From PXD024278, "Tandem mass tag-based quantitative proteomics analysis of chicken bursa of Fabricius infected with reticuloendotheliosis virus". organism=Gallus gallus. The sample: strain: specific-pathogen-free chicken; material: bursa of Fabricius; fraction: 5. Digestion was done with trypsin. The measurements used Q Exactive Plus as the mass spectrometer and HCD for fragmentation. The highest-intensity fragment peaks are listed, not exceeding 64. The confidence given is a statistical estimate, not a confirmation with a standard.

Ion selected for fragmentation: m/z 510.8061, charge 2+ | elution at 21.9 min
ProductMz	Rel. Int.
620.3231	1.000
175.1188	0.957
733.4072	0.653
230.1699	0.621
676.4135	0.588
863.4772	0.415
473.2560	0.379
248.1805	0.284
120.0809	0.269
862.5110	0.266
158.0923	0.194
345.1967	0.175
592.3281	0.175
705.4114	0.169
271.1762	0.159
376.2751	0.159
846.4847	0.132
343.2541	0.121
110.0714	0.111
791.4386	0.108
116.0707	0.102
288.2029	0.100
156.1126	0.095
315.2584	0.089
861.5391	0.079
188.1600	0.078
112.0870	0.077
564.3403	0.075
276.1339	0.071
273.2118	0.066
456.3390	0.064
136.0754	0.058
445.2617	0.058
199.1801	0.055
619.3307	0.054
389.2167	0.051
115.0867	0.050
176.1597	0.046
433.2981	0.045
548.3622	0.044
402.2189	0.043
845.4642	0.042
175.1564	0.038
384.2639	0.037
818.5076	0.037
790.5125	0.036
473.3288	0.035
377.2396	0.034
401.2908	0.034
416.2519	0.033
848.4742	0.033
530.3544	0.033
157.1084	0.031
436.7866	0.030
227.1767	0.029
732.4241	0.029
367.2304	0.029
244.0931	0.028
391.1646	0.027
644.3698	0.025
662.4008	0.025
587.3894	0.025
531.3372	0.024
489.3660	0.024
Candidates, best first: {"[TMT6plex]-DGAFLIR": "about even, 50%", "[TMT6plex]-DGAFLLR": "about even, 50%"}
These differ only by I and L, which have the same mass.
Neutral mass: 1019.598 Da
Ion assignments under the best match:
- 620.3231: b4
- 175.1188: y1
- 733.4072: b5
- 230.1699: whole tag
- 676.4135: y6
- 473.2560: b3
- 120.0809: imm. F
- 158.0923: y1-NH3
- 345.1967: b1
- 592.3281: a4
- 705.4114: a5
- 271.1762: y2-NH3
- 846.4847: b6
- 288.2029: y2
- 112.0870: imm. R-NH3
- 276.1339: internal GAF
- 445.2617: a3
- 199.1801: internal LI-CO
- 389.2167: internal GAFL
- 402.2189: b2
- 384.2639: y3-NH3
- 401.2908: y3
- 157.1084: y1-H2O
- 227.1767: internal LI